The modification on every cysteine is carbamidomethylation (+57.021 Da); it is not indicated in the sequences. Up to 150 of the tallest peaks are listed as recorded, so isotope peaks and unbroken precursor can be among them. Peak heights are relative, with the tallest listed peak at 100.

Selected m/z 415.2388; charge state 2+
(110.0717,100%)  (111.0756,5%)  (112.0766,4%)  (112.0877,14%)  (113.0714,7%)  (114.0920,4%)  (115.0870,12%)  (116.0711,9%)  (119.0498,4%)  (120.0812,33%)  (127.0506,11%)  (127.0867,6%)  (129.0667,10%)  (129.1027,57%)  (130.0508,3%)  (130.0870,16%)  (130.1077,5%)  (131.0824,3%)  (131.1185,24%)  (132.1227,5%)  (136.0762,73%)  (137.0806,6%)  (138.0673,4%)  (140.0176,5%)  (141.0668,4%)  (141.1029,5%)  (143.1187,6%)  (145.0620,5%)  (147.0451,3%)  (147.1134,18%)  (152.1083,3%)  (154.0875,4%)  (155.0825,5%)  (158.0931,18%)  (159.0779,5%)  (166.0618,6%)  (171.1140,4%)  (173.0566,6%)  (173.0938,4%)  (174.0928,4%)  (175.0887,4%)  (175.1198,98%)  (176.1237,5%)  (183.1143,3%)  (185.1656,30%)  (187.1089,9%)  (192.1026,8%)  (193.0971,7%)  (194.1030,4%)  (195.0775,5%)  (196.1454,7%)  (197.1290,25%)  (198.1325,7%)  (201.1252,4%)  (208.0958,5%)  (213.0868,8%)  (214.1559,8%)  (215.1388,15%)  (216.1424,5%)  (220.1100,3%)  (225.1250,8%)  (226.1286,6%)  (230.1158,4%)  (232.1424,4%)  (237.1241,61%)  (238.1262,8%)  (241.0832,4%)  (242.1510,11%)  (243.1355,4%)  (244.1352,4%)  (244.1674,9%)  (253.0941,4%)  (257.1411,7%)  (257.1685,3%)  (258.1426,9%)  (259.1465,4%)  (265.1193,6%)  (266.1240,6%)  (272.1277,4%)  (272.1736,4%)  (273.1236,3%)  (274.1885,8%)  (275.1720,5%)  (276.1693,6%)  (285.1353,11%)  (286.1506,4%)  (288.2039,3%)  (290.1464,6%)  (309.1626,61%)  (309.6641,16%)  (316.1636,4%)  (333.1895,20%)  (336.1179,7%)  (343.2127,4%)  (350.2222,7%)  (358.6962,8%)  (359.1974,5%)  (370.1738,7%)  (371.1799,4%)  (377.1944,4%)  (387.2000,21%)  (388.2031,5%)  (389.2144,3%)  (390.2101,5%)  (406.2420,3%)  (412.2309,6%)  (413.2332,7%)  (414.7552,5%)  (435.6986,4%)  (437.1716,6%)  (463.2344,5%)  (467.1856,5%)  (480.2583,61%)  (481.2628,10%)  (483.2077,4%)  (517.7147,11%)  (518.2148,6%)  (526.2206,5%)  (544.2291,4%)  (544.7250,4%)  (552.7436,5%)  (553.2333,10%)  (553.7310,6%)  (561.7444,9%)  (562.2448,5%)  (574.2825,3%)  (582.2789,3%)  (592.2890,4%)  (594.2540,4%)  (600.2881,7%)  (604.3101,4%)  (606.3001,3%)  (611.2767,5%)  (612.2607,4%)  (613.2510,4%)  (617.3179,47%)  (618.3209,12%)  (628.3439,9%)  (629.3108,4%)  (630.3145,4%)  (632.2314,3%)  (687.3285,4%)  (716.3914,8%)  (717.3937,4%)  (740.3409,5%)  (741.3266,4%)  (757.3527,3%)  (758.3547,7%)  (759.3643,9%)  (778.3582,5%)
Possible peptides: {"LVHFSAR": "probable"}
Modified residues: none | Formula: C38H60N12O9 | Bonds covered: 5 of 6 | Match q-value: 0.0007 | Protein match: BTB/POZ domain-containing protein KCTD11 (KCTD11, Q693B1) | Precursor neutral mass: 828.463 Da | Order not shown by the fragments: S5-A6
Annotated peaks:
175.1198	y1
333.1895	y3
480.2583	y4
617.3179	y5
309.1626	y5(2+)
716.3914	y6
358.6962	y6(2+)
350.2222	b3
158.0931	y1-17
316.1636	y3-17
463.2344	y4-17
600.2881	y5-17
185.1656	a2
110.0717	imm H
112.0877	imm R-17
120.0812	imm F
111.0756	imm H iso1
176.1237	y1 iso1
309.6641	y5(2+) iso1
359.1974	y6(2+) iso1
481.2628	y4 iso1
618.3209	y5 iso1
717.3937	y6 iso1

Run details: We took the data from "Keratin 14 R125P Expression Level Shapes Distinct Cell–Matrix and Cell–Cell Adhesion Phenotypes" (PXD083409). Taxonomy: Homo sapiens. Sample details: material: integrin adhesion complexes from keratinocytes; time: 72 h culture; extract: DTBP-crosslinked integrin adhesion complex isolation, in-gel trypsin digestion. Enzyme used for proteolysis: trypsin. The peptides were measured on Q Exactive HF.